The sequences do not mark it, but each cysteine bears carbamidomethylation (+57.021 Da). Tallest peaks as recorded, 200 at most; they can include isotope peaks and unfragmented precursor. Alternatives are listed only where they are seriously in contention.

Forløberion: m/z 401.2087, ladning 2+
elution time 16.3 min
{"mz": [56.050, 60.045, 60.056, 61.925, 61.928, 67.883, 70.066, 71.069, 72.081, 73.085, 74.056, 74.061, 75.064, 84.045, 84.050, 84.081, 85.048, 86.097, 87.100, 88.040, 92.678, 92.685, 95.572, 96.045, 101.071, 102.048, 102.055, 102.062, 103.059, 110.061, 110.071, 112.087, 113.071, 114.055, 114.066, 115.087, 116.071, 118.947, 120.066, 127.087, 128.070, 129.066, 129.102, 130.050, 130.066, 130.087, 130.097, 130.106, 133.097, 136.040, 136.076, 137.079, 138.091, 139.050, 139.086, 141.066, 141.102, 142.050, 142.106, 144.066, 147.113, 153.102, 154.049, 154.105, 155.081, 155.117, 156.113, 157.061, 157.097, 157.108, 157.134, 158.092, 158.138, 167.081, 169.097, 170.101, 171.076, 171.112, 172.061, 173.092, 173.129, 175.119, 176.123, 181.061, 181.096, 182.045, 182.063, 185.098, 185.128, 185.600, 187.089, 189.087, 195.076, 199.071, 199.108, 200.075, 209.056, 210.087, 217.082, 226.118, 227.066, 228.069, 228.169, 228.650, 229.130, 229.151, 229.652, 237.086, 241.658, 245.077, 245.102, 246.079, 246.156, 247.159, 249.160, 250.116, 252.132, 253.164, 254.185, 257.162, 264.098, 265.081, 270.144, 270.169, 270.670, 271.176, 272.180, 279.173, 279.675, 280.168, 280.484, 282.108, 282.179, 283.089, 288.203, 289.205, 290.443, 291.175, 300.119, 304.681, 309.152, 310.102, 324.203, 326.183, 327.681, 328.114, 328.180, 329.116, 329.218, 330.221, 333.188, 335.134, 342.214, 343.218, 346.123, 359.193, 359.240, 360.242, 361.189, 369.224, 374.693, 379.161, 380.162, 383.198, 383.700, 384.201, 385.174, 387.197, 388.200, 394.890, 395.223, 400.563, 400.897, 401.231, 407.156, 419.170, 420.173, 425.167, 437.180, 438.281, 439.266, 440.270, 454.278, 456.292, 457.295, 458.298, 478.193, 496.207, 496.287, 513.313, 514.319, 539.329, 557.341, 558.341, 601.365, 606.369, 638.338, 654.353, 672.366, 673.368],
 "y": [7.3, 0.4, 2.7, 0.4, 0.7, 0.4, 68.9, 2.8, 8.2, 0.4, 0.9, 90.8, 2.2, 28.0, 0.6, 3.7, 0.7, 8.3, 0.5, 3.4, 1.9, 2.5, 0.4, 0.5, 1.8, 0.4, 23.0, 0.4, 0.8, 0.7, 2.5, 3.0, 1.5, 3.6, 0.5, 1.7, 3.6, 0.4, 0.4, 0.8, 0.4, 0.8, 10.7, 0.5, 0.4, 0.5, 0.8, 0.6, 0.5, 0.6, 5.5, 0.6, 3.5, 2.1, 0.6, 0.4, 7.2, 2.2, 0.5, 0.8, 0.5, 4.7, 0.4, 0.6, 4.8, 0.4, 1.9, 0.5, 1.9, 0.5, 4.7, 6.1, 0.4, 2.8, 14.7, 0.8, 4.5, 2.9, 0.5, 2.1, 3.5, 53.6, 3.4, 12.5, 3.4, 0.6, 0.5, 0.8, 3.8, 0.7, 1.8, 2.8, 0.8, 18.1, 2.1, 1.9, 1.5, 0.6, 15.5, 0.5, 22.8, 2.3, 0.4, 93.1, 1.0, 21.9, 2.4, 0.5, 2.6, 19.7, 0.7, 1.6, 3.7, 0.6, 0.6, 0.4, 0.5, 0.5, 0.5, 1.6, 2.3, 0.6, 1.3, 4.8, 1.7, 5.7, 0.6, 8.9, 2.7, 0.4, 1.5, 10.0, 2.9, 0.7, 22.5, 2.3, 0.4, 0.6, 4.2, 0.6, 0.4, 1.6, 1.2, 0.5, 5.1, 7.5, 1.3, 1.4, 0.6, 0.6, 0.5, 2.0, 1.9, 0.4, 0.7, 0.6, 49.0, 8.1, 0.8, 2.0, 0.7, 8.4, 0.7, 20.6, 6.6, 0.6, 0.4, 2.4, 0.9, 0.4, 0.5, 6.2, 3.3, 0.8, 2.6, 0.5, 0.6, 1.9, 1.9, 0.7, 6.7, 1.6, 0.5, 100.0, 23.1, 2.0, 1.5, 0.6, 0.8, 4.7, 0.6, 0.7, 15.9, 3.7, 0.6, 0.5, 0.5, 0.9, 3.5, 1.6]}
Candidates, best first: {"EDTPAIR": "firm"}
Mass error: +0.0 ppm
Intensity explained: 75%
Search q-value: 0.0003
Order not fixed by the main ion series: none
Matched peaks: immonium P = 70.066, immonium P iso1 = 71.069, immonium T = 74.061, immonium T iso1 = 75.064, immonium E-H2O = 84.045, immonium E-H2O iso1 = 85.048, immonium L/I = 86.097, immonium L/I iso1 = 87.100, immonium D = 88.040, a(1) = 102.055, a(1) iso1 = 103.059, immonium R-NH3 = 112.087, internal-PA-CO = 141.102, internal-PA-CO iso1 = 142.106, y(1)-H2O = 157.108, internal-AI-CO = 157.134, y(1)-NH3 = 158.092, internal-AI-CO iso1 = 158.138, internal-PA = 169.097, internal-PA iso1 = 170.101, internal-TP-CO = 171.112, y(1) = 175.119, y(1) iso1 = 176.123, internal-TP-H2O = 181.096, internal-AI = 185.128, internal-TP = 199.108, a(2) = 217.082, b(2)-H2O = 227.066, b(2)-H2O iso1 = 228.069, y(4)²⁺ = 228.650, y(4)²⁺ iso1 = 229.151, y(4)²⁺ iso2 = 229.652, b(2) = 245.077, b(2) iso1 = 246.079, internal-TPA-H2O = 252.132, internal-TPA = 270.144, y(5)-H2O²⁺ = 270.169, y(5)-H2O²⁺ iso1 = 270.670, y(2)-NH3 = 271.176, y(2)-NH3 iso1 = 272.180, y(5)²⁺ = 279.173, y(5)²⁺ iso1 = 279.675, internal-PAI = 282.179, y(2) = 288.203, y(2) iso1 = 289.205, y(6)-H2O²⁺ = 327.681, b(3)-H2O = 328.114, y(6)-H2O²⁺ iso1 = 328.180, b(3)-H2O iso1 = 329.116, y(3)-NH3 = 342.214, y(3)-NH3 iso1 = 343.218, b(3) = 346.123, y(3) = 359.240, y(3) iso1 = 360.242, internal-DTPA = 385.174, b(4)-H2O = 425.167, y(4)-H2O = 438.281, y(4)-NH3 = 439.266, y(4)-NH3 iso1 = 440.270, y(4) = 456.292, y(4) iso1 = 457.295, y(4) iso2 = 458.298, b(5)-H2O = 496.207, y(5)-H2O = 539.329, y(5) = 557.341, y(5) iso1 = 558.341, y(6)-H2O = 654.353, y(6) = 672.366, y(6) iso1 = 673.368

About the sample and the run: Experimental condition: method: data-dependent acquisition. Enzymatic digestion was performed using trypsin. Fragmentation | HCD.